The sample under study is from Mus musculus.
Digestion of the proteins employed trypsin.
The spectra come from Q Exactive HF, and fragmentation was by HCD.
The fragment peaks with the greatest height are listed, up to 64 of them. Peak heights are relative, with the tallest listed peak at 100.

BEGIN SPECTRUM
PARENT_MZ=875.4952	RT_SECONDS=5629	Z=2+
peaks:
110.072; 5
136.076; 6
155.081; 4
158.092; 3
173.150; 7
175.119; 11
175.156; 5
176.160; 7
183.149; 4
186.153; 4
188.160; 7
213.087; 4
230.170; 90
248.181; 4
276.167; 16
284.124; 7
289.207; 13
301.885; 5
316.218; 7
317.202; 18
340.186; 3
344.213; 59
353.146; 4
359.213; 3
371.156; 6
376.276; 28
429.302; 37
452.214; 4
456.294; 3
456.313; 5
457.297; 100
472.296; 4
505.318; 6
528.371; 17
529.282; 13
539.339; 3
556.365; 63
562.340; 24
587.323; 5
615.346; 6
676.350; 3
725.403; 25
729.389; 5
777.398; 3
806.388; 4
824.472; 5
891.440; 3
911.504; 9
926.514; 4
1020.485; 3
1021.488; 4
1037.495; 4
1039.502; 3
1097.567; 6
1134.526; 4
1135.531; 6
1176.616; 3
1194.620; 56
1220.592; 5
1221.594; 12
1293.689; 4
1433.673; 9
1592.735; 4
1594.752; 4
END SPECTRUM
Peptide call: [+229.1629]-NLVPGESVYGEK[+229.1629] (confidence 99%)
Theoretical neutral mass: 1748.9714 Da; Mass error: +2.5 ppm; Matched intensity: 70%; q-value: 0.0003; Source protein: rRNA 2'-O-methyltransferase fibrillarin (Fbl, P35550); Protein positions: 116-127; Organism: Mus musculus
Marked peaks:
- 457.297: b2
- 230.170: whole tag
- 556.365: b3
- 344.213: b1
- 1194.620: y9
- 429.302: a2
- 376.276: y1
- 725.403: y4
- 562.340: y3
- 528.371: a3
- 911.504: y6
- 316.218: a1
- 284.124: internal PGE
- 505.318: y2
- 136.076: imm Y
- 371.156: internal PGES
- 1097.567: y8
- 824.472: y5
- 1293.689: y10
- 926.514: b7
- 155.081: internal PG
- 1176.616: y9-H2O
- 539.339: b3-NH3
Probably co-isolated: [+229.1629]-SPDFTNENPLETR [z=2] - y1 175.119, y2 276.167, b3 529.282, y5 615.346, b4 676.350, y6 729.389, b5 777.398, b6 891.440, b7 1020.485, b8 1134.526, y10 1220.592